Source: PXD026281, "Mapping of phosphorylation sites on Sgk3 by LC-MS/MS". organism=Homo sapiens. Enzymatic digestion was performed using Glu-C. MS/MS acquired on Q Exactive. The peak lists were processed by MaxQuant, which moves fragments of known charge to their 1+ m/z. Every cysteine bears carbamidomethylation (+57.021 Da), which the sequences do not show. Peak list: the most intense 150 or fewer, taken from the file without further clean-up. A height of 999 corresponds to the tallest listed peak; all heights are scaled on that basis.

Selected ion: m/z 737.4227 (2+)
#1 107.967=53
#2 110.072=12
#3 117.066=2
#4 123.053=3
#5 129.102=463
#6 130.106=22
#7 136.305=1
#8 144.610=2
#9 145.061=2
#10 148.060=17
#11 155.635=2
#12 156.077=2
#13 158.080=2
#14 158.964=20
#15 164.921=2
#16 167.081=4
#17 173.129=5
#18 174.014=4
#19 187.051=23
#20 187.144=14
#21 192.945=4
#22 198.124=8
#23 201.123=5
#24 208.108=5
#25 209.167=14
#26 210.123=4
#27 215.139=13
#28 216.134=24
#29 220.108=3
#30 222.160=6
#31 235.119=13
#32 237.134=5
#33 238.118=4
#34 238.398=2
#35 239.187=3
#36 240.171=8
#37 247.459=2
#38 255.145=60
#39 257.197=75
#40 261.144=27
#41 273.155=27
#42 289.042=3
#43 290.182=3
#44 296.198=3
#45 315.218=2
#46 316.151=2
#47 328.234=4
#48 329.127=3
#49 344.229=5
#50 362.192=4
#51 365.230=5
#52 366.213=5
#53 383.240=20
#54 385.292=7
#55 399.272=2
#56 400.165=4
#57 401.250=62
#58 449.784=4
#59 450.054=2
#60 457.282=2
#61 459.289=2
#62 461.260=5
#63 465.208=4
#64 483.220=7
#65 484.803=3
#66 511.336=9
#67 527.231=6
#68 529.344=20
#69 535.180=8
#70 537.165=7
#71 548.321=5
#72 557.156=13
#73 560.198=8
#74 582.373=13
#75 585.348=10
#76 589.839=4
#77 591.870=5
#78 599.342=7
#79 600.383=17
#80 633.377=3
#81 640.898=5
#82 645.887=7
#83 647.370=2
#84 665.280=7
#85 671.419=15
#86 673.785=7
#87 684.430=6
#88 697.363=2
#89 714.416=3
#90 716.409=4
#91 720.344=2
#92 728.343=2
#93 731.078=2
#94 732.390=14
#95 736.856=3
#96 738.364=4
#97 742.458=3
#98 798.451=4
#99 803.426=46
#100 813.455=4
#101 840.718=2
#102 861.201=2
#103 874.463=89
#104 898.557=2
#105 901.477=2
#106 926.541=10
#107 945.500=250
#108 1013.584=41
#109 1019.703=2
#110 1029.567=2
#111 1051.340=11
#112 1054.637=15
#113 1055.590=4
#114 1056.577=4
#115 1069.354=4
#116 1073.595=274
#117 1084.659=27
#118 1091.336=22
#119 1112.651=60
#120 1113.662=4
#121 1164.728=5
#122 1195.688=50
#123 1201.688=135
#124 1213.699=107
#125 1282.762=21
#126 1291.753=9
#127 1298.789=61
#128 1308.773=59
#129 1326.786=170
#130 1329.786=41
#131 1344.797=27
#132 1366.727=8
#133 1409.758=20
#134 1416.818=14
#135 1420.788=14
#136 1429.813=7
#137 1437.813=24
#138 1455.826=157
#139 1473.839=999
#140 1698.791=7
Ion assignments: 148.060 y1+, 261.144 y2+, 362.192 y3+, 461.260 y4+, 732.390 y6+, 803.426 y7+, 874.463 y8+, 945.500 y9+, 1073.595 y10+, 1201.688 y11+, 1329.786 y12+, 1416.818 y13+, 145.061 b2+, 273.155 b3+, 401.250 b4+, 529.344 b5+, 600.383 b6+, 671.419 b7+, 742.458 b8+, 898.557 b9+, 449.784 b9++, 1013.584 b10+, 1112.651 b11+, 1213.699 b12+, 1326.786 b13+, 1055.590 y10-H2O+, 1056.577 y10-NH3+, 255.145 b3-H2O+, 383.240 b4-H2O+, 511.336 b5-H2O+, 582.373 b6-H2O+, 548.321 b11-NH3++, 1195.688 b12-H2O+, 1308.773 b13-H2O+, 117.066 a2+, 1084.659 a11+, 1298.789 a13+, 1473.839 parent+, 173.129 VT-CO internal, 187.144 TL-CO internal, 198.124 SK-H2O internal, 201.123 VT internal, 215.139 TL internal, 216.134 SK internal, 257.197 KK internal, 316.151 DVT internal, 328.234 KKA internal, 344.229 SKK internal, 385.292 KKK internal, 399.272 KKAA internal, 1113.662 b11+ isotope
Proposed peptide: GSKKKAAARDVTLE
Chance of being right: 99%
PTMs: none | Formula: C62H112N20O21 | Precursor mass error: -0.2 ppm | Bonds covered: 13 of 13 | Protein: Serine--tRNA ligase, cytoplasmic (SARS1, P49591) | Position in protein: 490-503 | Order not fixed by the main ion series: none